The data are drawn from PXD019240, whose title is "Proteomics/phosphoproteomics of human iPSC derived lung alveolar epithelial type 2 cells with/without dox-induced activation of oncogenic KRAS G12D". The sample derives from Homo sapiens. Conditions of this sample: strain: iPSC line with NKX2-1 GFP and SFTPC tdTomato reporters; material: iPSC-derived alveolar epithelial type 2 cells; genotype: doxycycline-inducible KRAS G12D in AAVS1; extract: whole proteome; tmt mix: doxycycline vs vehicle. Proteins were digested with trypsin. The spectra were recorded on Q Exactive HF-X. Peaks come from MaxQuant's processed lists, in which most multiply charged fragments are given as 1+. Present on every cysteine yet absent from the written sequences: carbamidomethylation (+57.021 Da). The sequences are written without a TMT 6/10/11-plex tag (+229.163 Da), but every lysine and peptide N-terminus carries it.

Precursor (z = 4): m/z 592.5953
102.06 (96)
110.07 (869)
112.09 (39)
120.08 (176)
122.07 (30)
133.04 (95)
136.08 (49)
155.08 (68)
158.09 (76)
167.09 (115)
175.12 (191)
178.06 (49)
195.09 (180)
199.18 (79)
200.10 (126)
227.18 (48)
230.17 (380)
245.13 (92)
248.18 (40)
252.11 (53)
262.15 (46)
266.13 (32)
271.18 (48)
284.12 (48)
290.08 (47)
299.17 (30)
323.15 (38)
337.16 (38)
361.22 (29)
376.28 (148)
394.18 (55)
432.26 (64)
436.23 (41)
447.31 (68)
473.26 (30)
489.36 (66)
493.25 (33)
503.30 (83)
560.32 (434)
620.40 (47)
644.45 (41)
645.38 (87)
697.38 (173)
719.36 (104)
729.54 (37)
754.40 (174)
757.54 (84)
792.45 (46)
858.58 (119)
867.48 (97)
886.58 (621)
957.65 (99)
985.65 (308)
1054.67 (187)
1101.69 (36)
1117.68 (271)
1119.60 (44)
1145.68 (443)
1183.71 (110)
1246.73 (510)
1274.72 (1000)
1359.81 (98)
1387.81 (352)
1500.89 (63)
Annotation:
ion	m/z
b7	1274.72
imm H	110.07
b4	886.58
a7	1246.73
b6	1145.68
y6	560.32
whole tag	230.17
b8	1387.81
b5	985.65
a6	1117.68
y1	175.12
int GH	195.09
y8	754.40
y7	697.38
int GAA	200.10
a4	858.58
int GH-CO	167.09
a5	957.65
a8	1359.81
y9	867.48
imm E	102.06
imm C(cam)	133.04
y2-NH3	245.13
b3	757.54
y5	503.30
int LL-CO	199.18
y1-NH3	158.09
y4	432.26
b9	1500.89
int GHG	252.11
int LL	227.18
int CE	290.08
y2	262.15
b2	644.45
imm R-NH3	112.09
int GHGA	323.15
int HGAA	337.16
a3	729.54
int HGA	266.13
int GAAV	299.17
y3	361.22
Top candidate: GKLEVCELLLGHGAAVSR
Assignment confidence: almost certain
Other candidates: none
Modifications: only the fixed ones; Explained intensity: 83%; Backbone bonds with an ion: 16 of 17; Neutral mass: 2366.352 Da